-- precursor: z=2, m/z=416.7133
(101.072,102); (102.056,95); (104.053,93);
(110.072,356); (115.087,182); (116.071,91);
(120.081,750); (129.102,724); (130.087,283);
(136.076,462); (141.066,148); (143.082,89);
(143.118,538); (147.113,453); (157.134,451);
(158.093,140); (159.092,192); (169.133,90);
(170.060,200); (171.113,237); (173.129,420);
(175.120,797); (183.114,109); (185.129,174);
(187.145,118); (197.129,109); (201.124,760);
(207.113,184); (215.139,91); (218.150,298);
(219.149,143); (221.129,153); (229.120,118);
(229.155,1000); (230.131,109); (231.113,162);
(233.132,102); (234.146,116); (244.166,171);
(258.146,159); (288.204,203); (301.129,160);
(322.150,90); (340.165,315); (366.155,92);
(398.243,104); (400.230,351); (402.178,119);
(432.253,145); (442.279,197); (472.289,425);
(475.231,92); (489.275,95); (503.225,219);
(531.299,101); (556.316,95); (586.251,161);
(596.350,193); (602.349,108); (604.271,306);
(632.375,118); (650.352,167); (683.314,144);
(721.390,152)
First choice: TTHYTPL
Assignment confidence: 0.80
Peak identities: 229.16 is y2, 340.17 is b3, 503.23 is b4, 604.27 is b5, 322.15 is b3-H2O, 586.25 is b5-H2O, 683.31 is b6-H2O, 475.23 is a4, 402.18 is int. THY, 110.07 is Imm-H, 136.08 is Imm-Y

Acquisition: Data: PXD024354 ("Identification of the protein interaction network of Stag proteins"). Material from Homo sapiens was analysed. Experimental condition: strain: HCT116 RAD21-mAID-mClover OsTIR1; material: chromatin-bound protein immunoprecipitate. Proteins were proteolysed with trypsin. Which instrument? Q Exactive. Fragments with a clear isotope pattern were recalculated as singly charged ions.